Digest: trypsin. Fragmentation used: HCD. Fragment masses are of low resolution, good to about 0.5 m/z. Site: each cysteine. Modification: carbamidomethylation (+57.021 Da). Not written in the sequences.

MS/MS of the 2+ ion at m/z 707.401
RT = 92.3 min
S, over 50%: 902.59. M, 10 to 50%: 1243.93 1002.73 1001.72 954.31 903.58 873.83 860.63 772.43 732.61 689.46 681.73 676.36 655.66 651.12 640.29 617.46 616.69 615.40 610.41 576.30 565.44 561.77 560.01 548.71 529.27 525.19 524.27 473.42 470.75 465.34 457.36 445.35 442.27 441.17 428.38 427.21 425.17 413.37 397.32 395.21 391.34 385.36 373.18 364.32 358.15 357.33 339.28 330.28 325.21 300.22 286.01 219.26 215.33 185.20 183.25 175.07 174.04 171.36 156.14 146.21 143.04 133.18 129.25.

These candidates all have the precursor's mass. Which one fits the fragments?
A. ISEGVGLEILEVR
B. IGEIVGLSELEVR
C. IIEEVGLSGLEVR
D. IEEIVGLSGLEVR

Chosen: B (IGEIVGLSELEVR). Matching b and y ions: 3 for A, 9 for B, 4 for C and 4 for D.

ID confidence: secure
Matched peaks: a2 = 143.04; b2 = 171.36; y1 = 175.07; b3 = 300.22; a4 or y3-18 = 385.36; b4-18 = 395.21; b4 = 413.37; y12^2 = 651.12; y6 = 732.61; y8 = 902.59; y8+i = 903.58; y9 = 1001.72; y9+i = 1002.73; y11 = 1243.93